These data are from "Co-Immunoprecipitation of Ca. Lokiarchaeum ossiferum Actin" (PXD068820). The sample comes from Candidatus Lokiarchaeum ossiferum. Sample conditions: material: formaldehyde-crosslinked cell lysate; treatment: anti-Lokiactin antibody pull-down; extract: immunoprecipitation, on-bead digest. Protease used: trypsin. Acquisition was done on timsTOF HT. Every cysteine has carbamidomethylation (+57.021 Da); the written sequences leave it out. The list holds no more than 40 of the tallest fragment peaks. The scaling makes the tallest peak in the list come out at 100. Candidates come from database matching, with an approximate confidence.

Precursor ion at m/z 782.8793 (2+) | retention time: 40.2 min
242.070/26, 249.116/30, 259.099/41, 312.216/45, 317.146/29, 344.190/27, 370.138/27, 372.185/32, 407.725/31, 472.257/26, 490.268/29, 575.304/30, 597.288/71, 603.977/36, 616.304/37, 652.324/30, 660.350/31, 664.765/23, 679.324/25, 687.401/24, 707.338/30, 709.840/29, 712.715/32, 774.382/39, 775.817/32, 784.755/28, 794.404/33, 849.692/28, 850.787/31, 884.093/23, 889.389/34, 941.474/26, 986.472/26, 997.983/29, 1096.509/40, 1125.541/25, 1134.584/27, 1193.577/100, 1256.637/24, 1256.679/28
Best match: NSGIPTETDFINEK, 60%
Explained peaks:
ion	m/z
y9	1096.509
y10	1193.577
y10^2+	597.288
b3	259.099
b4	372.185
a4	344.190